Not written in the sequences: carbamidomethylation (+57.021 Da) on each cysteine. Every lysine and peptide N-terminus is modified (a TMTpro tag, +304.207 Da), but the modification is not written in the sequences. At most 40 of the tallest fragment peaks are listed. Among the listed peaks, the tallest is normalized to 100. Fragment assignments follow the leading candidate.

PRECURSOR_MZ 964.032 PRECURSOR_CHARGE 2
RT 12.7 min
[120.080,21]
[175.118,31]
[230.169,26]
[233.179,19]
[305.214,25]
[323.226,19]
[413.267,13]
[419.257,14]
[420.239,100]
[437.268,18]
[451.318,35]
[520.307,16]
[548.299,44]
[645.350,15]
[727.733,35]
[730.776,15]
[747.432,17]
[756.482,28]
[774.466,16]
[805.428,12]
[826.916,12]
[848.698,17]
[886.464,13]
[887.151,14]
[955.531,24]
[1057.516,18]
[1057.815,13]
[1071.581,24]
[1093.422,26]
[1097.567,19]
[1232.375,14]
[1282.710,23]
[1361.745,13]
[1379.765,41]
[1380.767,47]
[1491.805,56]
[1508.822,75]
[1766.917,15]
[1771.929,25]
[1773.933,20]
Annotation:
  175.118 y1 +R
  756.482 y7
  1282.710 y12
  1379.765 y13 +P
  420.239 b1 +D
  548.299 b2 +Q
  645.350 b3 +P
  1361.745 y13-H2O
  520.307 a2
  305.214 intact tag
  1380.767 y13 M+1
Peptide call: DQPPNSVEGLLNALR
Certainty: probable, 90%
Calculated mass: 1926.0495 Da | Matched intensity: 37% | Backbone bonds with an ion: 5 of 14 | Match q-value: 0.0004 | Organism: Homo sapiens | Observed mass: 1926.049 Da | Order not fixed by the main ion series: P4-E8, G9-L14

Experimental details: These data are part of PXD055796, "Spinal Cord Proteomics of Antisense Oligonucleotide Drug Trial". Sample from Homo sapiens. Sample conditions: run type: fraction series; material: spinal cord tissue; extract: high-pH reversed-phase peptide fraction; fraction: 86. The digestion used trypsin. Instrument: Orbitrap Astral, HCD.